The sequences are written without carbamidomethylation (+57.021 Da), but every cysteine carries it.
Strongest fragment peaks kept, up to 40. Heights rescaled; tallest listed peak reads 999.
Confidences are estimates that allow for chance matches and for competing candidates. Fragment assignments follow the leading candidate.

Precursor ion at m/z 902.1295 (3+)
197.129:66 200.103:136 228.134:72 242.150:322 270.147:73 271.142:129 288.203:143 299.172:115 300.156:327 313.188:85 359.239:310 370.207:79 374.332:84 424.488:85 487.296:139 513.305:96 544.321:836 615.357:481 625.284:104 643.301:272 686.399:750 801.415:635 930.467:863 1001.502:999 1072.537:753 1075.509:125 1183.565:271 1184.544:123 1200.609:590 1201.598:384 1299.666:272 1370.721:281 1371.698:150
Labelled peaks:
288.203,y2 +LR
359.239,y3 +A
487.296,y4 +Q
544.321,y5 +G
615.357,y6 +A
686.399,y7 +A
801.415,y8 +D
930.467,y9 +E
1001.502,y10 +A
1072.537,y11 +A
1200.609,y12 +Q
1299.666,y13 +V
1370.721,y14 +A
300.156,b3 +AVE
643.301,b7
1183.565,y12-NH3
625.284,b7-H2O
1075.509,b11-H2O
200.103,internal-QA
228.134,internal-VQ
242.150,internal-LQ
271.142,internal-QAA
299.172,internal-QAV
313.188,internal-LQA
370.207,internal-AVQA
Assignment: AVEASNAYSSILQAVQAAEDAAGQALR (secure)
Mods: none
Calculated mass: 2703.3464 Da
Precursor mass error: +7.5 ppm
Bond coverage: 15 of 26
Precursor neutral mass: 2703.367 Da
Residues the ladder does not order: A1-E3, A4-A7, Y8-Q13, L26-R27

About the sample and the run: Sample: Mus musculus. Enzyme used for proteolysis: trypsin. Mass spectrometer used: Q Exactive.